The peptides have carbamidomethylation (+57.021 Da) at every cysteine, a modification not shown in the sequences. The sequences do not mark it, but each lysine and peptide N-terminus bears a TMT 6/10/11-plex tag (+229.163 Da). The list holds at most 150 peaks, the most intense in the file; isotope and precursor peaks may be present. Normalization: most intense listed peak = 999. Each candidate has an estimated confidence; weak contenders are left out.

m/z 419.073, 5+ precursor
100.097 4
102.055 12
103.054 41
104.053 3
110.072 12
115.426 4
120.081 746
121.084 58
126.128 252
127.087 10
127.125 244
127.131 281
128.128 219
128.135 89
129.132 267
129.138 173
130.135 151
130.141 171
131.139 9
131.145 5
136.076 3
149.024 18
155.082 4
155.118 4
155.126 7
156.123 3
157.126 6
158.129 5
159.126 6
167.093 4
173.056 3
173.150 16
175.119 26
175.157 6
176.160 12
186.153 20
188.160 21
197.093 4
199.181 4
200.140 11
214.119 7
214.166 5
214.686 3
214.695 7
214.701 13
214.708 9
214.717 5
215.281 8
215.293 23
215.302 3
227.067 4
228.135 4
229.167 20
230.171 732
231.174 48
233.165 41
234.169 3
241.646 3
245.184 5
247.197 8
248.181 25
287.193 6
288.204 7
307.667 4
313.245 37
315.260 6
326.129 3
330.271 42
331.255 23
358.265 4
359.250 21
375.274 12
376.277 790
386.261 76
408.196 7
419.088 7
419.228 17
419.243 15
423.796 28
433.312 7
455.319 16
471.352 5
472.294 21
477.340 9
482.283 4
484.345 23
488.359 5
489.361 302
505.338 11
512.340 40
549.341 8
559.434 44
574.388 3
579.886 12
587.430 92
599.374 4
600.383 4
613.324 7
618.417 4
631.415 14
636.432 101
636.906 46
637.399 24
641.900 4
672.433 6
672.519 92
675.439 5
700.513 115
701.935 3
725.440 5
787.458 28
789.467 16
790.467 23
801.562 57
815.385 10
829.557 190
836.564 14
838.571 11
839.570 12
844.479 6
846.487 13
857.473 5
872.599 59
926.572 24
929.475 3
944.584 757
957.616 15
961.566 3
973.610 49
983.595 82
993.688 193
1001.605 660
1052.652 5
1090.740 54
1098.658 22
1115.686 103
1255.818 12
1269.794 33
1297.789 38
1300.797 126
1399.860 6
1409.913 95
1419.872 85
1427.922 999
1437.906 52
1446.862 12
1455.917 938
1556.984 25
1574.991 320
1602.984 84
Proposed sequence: KLEDGPKFLK
Match confidence: secure
Modified residues: only the fixed ones; Cleavages seen: 9 of 9; Neutral mass: 2090.329 Da
Peak identities:
376.277 → y1 +K
489.361 → y2 +L
245.184 → y2^2
636.432 → y3 +F
993.688 → y4 +K
1090.740 → y5 +P
574.388 → y6^2 +G
587.430 → b1 +K
700.513 → b2 +L
829.557 → b3 +E
944.584 → b4 +D
1001.605 → b5 +G
1098.658 → b6 +P
1455.917 → b7 +K
1602.984 → b8 +F
358.265 → y1-H2O
359.250 → y1-NH3
471.352 → y2-H2O
618.417 → y3-H2O
926.572 → b4-H2O
983.595 → b5-H2O
1437.906 → b7-H2O
559.434 → a1
672.519 → a2
801.562 → a3
973.610 → a5
1427.922 → a7
1574.991 → a8
127.087 → internal GP-CO
155.082 → internal GP
173.056 → internal DG
455.319 → internal PK
477.340 → internal KF-CO
505.338 → internal KF
512.340 → internal GPK
102.055 → imm(E)
120.081 → imm(F)
230.171 → cleaved tag
126.128 → reporter ion
127.125 → reporter ion
127.131 → reporter ion
128.128 → reporter ion
128.135 → reporter ion
129.132 → reporter ion
129.138 → reporter ion
130.135 → reporter ion
130.141 → reporter ion
131.139 → reporter ion
131.145 → reporter ion
121.084 → imm(F) 13C
231.174 → cleaved tag 13C

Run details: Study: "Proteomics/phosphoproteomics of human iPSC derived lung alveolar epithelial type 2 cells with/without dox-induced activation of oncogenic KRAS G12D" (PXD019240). The material is from Homo sapiens. The digestion used trypsin. Note that the instrument was Q Exactive HF-X. Processing: isotope clusters collapsed and converted to charge 1; other peaks left as measured.